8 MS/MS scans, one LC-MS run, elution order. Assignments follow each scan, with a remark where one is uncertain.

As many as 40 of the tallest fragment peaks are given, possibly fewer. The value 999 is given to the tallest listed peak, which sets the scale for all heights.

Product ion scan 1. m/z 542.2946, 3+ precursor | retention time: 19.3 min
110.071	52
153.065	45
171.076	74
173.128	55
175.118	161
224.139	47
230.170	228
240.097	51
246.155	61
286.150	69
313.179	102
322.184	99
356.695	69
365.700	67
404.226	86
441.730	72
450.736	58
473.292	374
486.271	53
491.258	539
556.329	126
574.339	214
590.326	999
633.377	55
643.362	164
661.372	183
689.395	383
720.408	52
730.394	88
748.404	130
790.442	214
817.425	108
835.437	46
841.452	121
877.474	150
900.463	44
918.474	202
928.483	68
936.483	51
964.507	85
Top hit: K(tmt)DTSSSTVVSTQR
Confidence: 99%
Other candidates: none in contention
Chemical formula: C63[13C]4H118N19[15N]O26
Taxon: Homo sapiens
Neutral mass: 1623.862 Da
Labelled peaks: 175.118 y1+; 230.170 cleaved tag; 286.150 y2-NH3+; 322.184 b4-H2O++; 365.700 b5-H2O++; 404.226 y3+; 473.292 b2+; 491.258 y4+; 556.329 b3-H2O+; 574.339 b3+; 590.326 y5+; 633.377 a4+; 643.362 b4-H2O+; 661.372 b4+; 689.395 y6+; 720.408 a5+; 730.394 b5-H2O+; 748.404 b5+; 790.442 y7+; 817.425 b6-H2O+; 835.437 b6+; 877.474 y8+; 918.474 b7-H2O+; 936.483 b7+; 964.507 y9+

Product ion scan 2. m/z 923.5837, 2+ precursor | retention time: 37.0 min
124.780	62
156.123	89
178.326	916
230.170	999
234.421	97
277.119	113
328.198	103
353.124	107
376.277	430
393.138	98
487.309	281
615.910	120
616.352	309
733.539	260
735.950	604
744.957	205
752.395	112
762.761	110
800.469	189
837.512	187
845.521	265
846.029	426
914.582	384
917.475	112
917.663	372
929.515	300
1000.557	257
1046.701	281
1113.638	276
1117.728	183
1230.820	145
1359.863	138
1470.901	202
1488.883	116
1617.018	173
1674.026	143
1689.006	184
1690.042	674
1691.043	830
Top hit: (tmt)-KEELAEALK(tmt)K(tmt)
Confidence: 80%
Other candidates: K(tmt)EELAEALK(tmt)K(tmt) [15%]
Taxon: Homo sapiens
Neutral mass: 1845.153 Da
Labelled peaks (top candidate): 230.170 cleaved tag; 376.277 y1+; 487.309 b2+; 615.910 y7++; 616.352 b3+; 733.539 y2+; 735.950 b9++; 744.957 y9++; 800.469 b5+; 914.582 prec-H2O++; 917.663 y4+; 929.515 b6+; 1000.557 b7+; 1046.701 y5+; 1113.638 b8+; 1117.728 y6+; 1230.820 y7+; 1359.863 y8+; 1470.901 b9+

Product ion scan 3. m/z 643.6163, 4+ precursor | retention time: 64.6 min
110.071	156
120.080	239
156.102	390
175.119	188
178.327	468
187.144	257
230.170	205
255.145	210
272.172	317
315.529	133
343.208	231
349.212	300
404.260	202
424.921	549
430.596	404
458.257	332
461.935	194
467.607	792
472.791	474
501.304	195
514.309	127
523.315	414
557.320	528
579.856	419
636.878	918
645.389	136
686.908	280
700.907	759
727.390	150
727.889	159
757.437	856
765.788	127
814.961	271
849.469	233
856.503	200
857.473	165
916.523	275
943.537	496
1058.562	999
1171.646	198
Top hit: (tmt)-GYK(tmt)HTLNQIDSVK(lac)VWPR
Confidence: 75%
Other candidates: none in contention
Neutral mass: 2570.436 Da
Labelled peaks: 110.071 immonium H; 175.119 y1+; 230.170 cleaved tag; 255.145 y2-NH3+; 272.172 y2+; 315.529 b4+++; 349.212 b5+++; 404.260 b3++; 424.921 b7+++; 467.607 b8+++; 472.791 b4++; 514.309 b5-H2O++; 523.315 b5++; 557.320 y4+; 579.856 b6++; 636.878 b7++; 700.907 b8++; 757.437 y5+; 814.961 b10++; 849.469 b11-H2O++; 856.503 y6+; 943.537 y7+; 1058.562 y8+; 1171.646 y9+

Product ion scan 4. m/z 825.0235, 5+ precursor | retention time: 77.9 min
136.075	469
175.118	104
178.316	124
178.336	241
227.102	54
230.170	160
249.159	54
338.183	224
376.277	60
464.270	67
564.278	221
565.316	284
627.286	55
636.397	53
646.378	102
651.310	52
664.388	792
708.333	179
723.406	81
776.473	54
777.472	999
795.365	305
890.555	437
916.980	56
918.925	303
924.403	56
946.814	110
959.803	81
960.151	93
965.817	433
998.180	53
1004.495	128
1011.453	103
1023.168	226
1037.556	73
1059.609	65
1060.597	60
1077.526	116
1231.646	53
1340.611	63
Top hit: (tmt)-AYTVLLYGN(deam)GPGYVLK(tmt)DGARPDVTESESGSPEYR selected as M+1
Confidence: 90%
Other candidates: none in contention
Chemical formula: C178[13C]8H285N43[15N]2O60
Neutral mass: 4120.081 Da (M+1 peak)
Labelled peaks: 136.075 immonium Y; 175.118 y1+; 227.102 internal-PE; 230.170 cleaved tag; 338.183 y2+; 464.270 b2+; 564.278 y4+; 565.316 b3+; 636.397 a4+; 646.378 b4-H2O+; 651.310 y5+; 664.388 b4+; 708.333 y6+; 777.472 b5+; 795.365 y7+; 890.555 b6+; 918.925 y17++; 924.403 y8+; 946.814 y24+++; 965.817 y25+++; 1023.168 y27+++; 1077.526 y28+++; 1340.611 y12+

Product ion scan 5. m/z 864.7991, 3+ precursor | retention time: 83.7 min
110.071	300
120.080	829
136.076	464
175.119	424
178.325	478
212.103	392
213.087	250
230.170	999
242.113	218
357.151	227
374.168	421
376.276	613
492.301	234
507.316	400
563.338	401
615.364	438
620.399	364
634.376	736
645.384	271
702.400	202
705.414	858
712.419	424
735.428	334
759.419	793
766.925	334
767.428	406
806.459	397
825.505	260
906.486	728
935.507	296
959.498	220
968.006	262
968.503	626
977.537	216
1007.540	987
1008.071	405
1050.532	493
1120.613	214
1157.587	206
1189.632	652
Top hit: IAFSC(cam)PQK(tmt)ELPDLEDLMK(tmt)
Confidence: 90%
Other candidates: none in contention
Chemical formula: C110[13C]8H192N24[15N]2O34S2
Taxon: Homo sapiens
Neutral mass: 2591.375 Da
Labelled peaks: 120.080 immonium F; 230.170 cleaved tag; 376.276 y1+; 507.316 y2+; 620.399 y3+; 735.428 y4+; 1189.632 y8+

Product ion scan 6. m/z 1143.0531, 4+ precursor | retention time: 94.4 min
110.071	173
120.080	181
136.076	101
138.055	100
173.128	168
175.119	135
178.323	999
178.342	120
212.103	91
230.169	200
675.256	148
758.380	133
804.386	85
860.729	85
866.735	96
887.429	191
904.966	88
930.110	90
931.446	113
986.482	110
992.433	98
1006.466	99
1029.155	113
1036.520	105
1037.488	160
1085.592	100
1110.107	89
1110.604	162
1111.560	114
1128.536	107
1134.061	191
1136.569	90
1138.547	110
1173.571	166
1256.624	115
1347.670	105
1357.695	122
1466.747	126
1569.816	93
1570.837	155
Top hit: (tmt)-EM(ox)QENDASMRDVVFNYLHATAFQGTPLAQAVEGPSENVR selected as M+2
Confidence: 55%
Other candidates: none in contention
Neutral mass: 4568.183 Da (M+2 peak)
Labelled peaks: 110.071 immonium H; 120.080 immonium F; 136.076 immonium Y; 175.119 y1+; 230.169 cleaved tag; 758.380 y7+; 887.429 y8+; 986.482 y9+; 992.433 b6+; 1006.466 b15++; 1036.520 y20++; 1256.624 y12+; 1466.747 y14+

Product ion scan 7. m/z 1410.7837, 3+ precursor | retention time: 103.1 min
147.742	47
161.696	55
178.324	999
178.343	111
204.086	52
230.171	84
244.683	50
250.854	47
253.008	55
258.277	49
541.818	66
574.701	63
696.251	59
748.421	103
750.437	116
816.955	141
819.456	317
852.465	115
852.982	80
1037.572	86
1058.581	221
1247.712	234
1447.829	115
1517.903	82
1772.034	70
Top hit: (tmt)-NSFGLAPAAPLQVHAPLSPNQTVEISLPLSTVGSVMK(tmt) selected as M+1
Confidence: 85%
Other candidates: none in contention
Chemical formula: C185[13C]8H316N46[15N]2O55S
Taxon: Homo sapiens
Neutral mass: 4229.329 Da (M+1 peak)
Labelled peaks: 230.171 cleaved tag; 748.421 b5+; 750.437 y5+; 816.955 b14++; 819.456 b6+; 852.465 b15++; 1037.572 y8+; 1058.581 b9+; 1247.712 y10+; 1447.829 y12+; 1772.034 y15-NH3+

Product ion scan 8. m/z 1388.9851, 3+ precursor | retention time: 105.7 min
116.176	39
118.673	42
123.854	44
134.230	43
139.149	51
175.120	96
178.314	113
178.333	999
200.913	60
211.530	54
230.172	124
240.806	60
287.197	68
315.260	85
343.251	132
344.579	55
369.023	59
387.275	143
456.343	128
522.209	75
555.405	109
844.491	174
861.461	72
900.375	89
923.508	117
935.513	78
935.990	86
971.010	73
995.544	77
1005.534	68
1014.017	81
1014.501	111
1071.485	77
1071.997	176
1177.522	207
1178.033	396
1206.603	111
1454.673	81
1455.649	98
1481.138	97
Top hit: (tmt)-LIVC(cam)GMTSN(deam)GFTIADPDDRGMLDMC(cam)GFDTGALDVIR selected as M+1
Confidence: 90%
Other candidates: none in contention
Chemical formula: C173[13C]4H284N45[15N]O59S5
Taxon: Homo sapiens
Neutral mass: 4163.933 Da (M+1 peak)
Labelled peaks: 175.120 y1+; 230.172 cleaved tag; 315.260 a1+; 343.251 b1+; 387.275 y3+; 456.343 b2+; 555.405 b3+; 844.491 y8+; 1071.485 y19++; 1177.522 y21++; 1178.033 y21++ iso1; 1206.603 b9+; 1454.673 y13+

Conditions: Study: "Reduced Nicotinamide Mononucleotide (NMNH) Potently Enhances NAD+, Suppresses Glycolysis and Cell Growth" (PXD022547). Sample from Homo sapiens. Recorded for this sample: material: cultured cells. Cleaved with trypsin. Fragmentation by HCD; spectra measured on Orbitrap Fusion Lumos.